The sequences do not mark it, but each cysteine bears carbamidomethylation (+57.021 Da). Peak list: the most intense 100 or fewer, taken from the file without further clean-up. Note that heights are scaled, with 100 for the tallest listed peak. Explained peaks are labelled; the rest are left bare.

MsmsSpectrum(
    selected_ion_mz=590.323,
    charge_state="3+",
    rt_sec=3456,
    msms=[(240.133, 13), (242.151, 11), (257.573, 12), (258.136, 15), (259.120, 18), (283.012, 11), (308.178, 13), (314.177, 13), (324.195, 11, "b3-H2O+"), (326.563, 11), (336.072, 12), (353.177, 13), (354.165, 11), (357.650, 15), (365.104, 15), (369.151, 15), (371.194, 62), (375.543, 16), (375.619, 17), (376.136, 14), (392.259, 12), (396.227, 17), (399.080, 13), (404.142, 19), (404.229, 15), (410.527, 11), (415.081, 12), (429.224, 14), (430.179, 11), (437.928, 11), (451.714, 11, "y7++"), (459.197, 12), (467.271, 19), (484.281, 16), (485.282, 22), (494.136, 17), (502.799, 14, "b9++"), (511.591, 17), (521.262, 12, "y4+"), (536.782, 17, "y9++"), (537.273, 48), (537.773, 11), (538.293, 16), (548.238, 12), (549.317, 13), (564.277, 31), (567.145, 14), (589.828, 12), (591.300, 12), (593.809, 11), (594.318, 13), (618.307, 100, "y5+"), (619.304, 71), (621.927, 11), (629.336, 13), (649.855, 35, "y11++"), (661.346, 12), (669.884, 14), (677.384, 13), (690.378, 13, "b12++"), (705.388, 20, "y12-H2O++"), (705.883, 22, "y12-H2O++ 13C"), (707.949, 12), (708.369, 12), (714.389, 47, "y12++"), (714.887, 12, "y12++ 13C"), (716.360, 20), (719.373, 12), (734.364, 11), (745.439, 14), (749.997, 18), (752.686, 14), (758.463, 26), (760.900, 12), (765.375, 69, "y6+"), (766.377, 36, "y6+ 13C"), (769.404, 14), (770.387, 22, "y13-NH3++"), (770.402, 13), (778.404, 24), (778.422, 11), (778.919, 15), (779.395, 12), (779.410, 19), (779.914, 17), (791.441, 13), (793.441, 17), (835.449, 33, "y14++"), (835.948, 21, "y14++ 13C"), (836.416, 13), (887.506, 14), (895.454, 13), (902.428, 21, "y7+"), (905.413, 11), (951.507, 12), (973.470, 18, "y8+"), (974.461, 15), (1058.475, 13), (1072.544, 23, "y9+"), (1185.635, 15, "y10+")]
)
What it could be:
* VLEQ(+0.98)LIVAHFPMQSR	about even, 50%
* VLEQLIVAHFPMQSR as its M+1 isotope	about even, 45%
Deamidation and a 13C precursor both add about 1 Da.
Species: Homo sapiens
Neutral mass: 1767.947 Da

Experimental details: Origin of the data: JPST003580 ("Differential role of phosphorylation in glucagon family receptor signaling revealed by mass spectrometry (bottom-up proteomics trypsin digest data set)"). The sample was obtained from Homo sapiens. Conditions of this sample: strain: FreeStyle 293-F; material: cells; treatment: vehicle (DMSO); time: 10 min. The sample was digested using trypsin.